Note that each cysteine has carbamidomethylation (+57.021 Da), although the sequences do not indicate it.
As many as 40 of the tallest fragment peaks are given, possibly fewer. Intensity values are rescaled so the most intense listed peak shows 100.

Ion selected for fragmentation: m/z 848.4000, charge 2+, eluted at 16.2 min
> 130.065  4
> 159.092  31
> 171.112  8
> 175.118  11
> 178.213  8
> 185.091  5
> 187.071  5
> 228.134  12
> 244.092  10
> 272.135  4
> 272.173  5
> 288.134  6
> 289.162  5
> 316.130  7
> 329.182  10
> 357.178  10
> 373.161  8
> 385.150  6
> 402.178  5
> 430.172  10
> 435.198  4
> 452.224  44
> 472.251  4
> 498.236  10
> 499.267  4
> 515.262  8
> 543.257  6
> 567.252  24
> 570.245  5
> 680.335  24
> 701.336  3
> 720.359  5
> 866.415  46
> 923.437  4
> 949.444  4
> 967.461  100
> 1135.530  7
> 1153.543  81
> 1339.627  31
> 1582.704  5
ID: IGGEWWTWIDYNR, probability 99%
Molecular formula: C81H106N20O21; Error: +0.8 ppm; Matched intensity: 87%; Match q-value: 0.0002; Precursor neutral mass: 1694.785 Da
Fragment assignments:
y1	175.118
y2	289.162
y3	452.224
y4	567.252
y5	680.335
y6	866.415
y7	967.461
y8	1153.543
y9	1339.627
y12	1582.704
b2	171.112
b3	228.134
b4	357.178
b5	543.257
y2-NH3	272.135
y3-NH3	435.198
y7-H2O	949.444
y8-H2O	1135.530
a4	329.182
a5	515.262
internal GE	187.071
internal GGE	244.092
internal WT	288.134
internal EW	316.130
internal GGEW	430.172
immonium W	159.092

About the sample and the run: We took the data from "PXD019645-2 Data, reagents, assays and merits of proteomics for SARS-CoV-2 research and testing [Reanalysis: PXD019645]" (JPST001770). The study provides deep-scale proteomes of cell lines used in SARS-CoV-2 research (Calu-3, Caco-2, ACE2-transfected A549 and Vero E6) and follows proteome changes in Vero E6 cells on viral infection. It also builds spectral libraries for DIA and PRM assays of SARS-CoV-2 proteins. Digested with trypsin. Instrument for these spectra: Orbitrap Fusion Lumos.